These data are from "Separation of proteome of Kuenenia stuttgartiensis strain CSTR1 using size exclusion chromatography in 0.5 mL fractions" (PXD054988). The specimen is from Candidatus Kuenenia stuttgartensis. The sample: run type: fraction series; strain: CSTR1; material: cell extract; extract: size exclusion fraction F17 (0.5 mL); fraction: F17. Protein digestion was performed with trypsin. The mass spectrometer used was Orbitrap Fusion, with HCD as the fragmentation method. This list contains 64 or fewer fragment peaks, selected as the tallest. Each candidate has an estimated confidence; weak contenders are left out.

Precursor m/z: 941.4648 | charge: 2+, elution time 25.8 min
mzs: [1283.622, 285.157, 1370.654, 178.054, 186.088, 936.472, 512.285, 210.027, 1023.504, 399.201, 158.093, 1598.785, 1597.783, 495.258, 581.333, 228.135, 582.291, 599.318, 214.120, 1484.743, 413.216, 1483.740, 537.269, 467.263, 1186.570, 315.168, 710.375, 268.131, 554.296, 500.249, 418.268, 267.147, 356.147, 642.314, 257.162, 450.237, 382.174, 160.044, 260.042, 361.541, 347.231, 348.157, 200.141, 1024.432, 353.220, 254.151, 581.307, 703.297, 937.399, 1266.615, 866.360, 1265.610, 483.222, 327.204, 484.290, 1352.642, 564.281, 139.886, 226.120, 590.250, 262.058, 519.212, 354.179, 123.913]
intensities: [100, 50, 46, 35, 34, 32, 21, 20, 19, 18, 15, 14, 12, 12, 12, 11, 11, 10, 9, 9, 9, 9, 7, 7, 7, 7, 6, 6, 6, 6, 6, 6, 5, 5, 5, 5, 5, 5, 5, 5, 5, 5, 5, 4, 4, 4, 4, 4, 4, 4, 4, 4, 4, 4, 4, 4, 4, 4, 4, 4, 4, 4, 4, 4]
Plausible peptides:
* NAVNLSPYSPEEYASLK (confidence 99%)
Modifications: none
Elemental formula: C84H128N20O29
Calculated monoisotopic mass: 1880.9156 Da
Precursor mass error: -0.3 ppm
Source protein: D-3-phosphoglycerate dehydrogenase (serA, Q1PZY1)
Protein positions: 318-334
Species: Kuenenia stuttgartiensis
Order not fixed by the main ion series: N1-A2, P10-E11, S15-K17
Annotation:
1283.622: y11+
285.157: b3+
1370.654: y12+
186.088: b2+
936.472: y8+
512.285: b5+
1023.504: y9+
399.201: b4+
158.093: a2+
1598.785: y14+ 13C
1597.783: y14+
495.258: b5-NH3+
581.333: y5+
228.135: internal-NL
582.291: b6-NH3+
599.318: b6+
214.120: internal-VN
1484.743: y13+ 13C
1483.740: y13+
1186.570: y10+
315.168: internal-NLS
710.375: y6+
268.131: b3-NH3+
418.268: y4+
267.147: b3-H2O+
356.147: internal-PEE
642.314: y11++
257.162: a3+
382.174: b4-NH3+
347.231: y3+
348.157: internal-SPY
200.141: internal-NL-CO
581.307: b6-H2O+
703.297: internal-PYSPEE
1266.615: y11-H2O+ 13C
1265.610: y11-H2O+
327.204: internal-VNL
484.290: a5+
1352.642: y12-H2O+
590.250: internal-PEEYA
519.212: internal-PEEY